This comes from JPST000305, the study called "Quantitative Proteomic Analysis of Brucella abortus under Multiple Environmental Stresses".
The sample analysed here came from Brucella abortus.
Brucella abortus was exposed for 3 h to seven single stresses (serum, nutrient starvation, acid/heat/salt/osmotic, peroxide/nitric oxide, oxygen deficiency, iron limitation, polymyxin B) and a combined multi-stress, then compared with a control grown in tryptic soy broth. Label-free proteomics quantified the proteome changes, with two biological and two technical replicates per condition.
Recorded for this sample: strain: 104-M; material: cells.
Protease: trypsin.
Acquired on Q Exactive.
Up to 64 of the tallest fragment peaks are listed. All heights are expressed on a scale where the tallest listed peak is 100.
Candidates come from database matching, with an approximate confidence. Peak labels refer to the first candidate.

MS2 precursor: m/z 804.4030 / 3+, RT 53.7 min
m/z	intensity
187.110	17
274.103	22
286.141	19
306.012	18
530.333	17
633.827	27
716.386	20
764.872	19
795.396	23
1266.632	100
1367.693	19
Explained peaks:
y4 530.333
y6 +AD 716.386
y11 1266.632
y11^2 633.827
y12 +T 1367.693
b3 +ASD 274.103
internal VDA 286.141
Likeliest peptide: ASDVDAVLIC[+57.0215]TPTNTHADLIER, possible
Measured neutral mass: 2410.187 Da